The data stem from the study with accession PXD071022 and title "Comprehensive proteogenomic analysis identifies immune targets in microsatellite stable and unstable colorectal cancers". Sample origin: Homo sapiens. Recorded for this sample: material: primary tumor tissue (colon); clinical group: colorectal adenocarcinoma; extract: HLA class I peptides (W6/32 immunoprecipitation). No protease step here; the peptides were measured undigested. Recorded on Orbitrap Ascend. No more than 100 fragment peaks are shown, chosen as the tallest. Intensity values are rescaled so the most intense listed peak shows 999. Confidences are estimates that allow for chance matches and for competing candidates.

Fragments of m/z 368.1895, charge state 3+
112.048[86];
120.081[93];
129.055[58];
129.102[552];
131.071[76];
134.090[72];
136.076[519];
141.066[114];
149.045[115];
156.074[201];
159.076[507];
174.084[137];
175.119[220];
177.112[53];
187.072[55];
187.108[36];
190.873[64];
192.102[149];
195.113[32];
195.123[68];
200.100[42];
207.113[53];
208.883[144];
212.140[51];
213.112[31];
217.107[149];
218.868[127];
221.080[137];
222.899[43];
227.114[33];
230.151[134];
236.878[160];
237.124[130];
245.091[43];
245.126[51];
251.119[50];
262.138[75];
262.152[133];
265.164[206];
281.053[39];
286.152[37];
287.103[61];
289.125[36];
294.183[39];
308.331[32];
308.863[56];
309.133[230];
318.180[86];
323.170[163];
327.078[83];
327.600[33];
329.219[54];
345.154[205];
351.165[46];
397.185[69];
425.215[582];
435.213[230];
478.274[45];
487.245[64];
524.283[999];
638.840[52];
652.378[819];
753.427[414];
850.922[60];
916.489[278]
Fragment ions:
y1 175.119
y2 262.152
y3 425.215
y3++ 213.112
y4 524.283
y5 652.378
y6 753.427
y7 916.489
b2 187.072
y2-NH3 245.126
y5-NH3++ 318.180
a2 159.076
internal TK-H2O 212.140
internal TK 230.151
internal TKV 329.219
Imm-Y 136.076
Peptide call: DAYTKVYSR
ID confidence: 99%
Other contenders: none found
PTMs: none
Formula: C49H75N13O16
Mass error: +1.1 ppm
Bonds covered: 7 of 8
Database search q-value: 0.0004
From protein: Mucin-2 (MUC2, Q02817)
Organism: Homo sapiens
Measured neutral mass: 1101.547 Da
Residues the ladder does not order: D1-A2